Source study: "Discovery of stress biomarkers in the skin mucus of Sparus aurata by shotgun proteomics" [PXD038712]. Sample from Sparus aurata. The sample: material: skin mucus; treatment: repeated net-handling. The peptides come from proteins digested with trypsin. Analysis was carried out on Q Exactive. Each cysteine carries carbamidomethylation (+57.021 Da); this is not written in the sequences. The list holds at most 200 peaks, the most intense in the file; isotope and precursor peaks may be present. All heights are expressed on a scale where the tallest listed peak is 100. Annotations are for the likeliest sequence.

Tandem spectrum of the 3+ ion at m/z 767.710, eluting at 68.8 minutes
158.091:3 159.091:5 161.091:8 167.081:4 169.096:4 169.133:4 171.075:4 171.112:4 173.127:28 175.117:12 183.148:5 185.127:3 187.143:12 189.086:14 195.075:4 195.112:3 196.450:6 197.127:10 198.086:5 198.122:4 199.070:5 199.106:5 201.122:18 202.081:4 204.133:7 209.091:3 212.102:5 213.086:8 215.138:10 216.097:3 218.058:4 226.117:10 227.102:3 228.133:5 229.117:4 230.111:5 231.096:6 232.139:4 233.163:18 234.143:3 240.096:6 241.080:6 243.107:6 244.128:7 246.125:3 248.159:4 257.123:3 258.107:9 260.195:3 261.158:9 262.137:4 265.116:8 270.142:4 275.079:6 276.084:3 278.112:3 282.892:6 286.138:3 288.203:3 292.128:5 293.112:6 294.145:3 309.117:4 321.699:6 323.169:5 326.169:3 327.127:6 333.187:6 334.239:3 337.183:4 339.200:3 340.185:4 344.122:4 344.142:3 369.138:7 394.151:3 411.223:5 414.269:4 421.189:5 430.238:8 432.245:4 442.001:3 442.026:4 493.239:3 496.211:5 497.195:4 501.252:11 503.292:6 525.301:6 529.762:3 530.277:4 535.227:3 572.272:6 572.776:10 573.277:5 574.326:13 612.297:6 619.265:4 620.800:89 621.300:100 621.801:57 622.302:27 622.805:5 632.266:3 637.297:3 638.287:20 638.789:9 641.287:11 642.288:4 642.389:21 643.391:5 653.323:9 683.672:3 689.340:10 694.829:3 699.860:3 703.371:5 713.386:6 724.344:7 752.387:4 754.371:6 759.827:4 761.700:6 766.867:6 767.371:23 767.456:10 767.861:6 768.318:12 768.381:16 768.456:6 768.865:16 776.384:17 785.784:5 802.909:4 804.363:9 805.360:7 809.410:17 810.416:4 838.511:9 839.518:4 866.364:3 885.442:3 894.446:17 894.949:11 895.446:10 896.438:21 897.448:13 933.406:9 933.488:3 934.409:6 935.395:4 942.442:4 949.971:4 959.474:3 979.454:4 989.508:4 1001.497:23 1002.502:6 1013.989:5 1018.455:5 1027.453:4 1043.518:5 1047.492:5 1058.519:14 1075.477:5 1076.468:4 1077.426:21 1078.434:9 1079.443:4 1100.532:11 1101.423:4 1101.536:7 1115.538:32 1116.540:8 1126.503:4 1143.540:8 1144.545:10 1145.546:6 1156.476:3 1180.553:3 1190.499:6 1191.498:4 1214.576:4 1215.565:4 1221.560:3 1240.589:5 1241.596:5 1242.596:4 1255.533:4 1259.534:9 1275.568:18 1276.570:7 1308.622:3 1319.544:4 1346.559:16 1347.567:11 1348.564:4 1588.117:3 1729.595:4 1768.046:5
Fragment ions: 201.122 [a2] | 226.117 [internal-SGV-H2O] | 229.117 [b2] | 244.128 [internal-SGV] | 248.159 [y2] | 270.142 [y4²⁺] | 286.138 [internal-PTS] | 292.128 [internal-GFS] | 339.200 [b3-H2O] | 340.185 [b3-NH3] | 411.223 [y3] | 525.301 [b5] | 620.800 [b12-H2O²⁺] | 621.300 [b12-H2O²⁺ iso1] | 621.801 [b12-H2O²⁺ iso2] | 622.302 [b12-H2O²⁺ iso3] | 653.323 [y5] | 694.829 [b13-NH3²⁺] | 752.387 [y6] | 761.700 [p-H2O³⁺] | 809.410 [y7] | 810.416 [y7 iso1] | 896.438 [y8] | 897.448 [y8 iso1] | 1043.518 [y9] | 1100.532 [y10] | 1101.536 [y10 iso1] | 1214.576 [y11] | 1240.589 [b12-H2O] | 1241.596 [b12-H2O iso1] | 1242.596 [b12-H2O iso2]
Candidates, best first:
* LDKPAPTSNYNGFSGVNQYTK, fairly high
PTMs: none
Chemical formula: C102H153N27O34
Calculated monoisotopic mass: 2300.1073 Da
Cleavages seen: 12 of 20
Source protein: Zinc finger protein 185 with LIM domain (znf185, A0A671VRK1)
Residues: 92-112
Taxon: Sparus aurata
Measured neutral mass: 2300.108 Da
Another precursor seems to contribute: FLCGGPQSDAGLTGR, charge 2, m/z 768.37; its peaks: 175.117 [y1] | 232.139 [y2] | 261.158 [b2] | 333.187 [y3] | 421.189 [b3] | 503.292 [y5] | 574.326 [y6] | 776.384 [y8] | 1001.497 [y10] | 1058.519 [y11] | 1115.538 [y12] | 1275.568 [y13]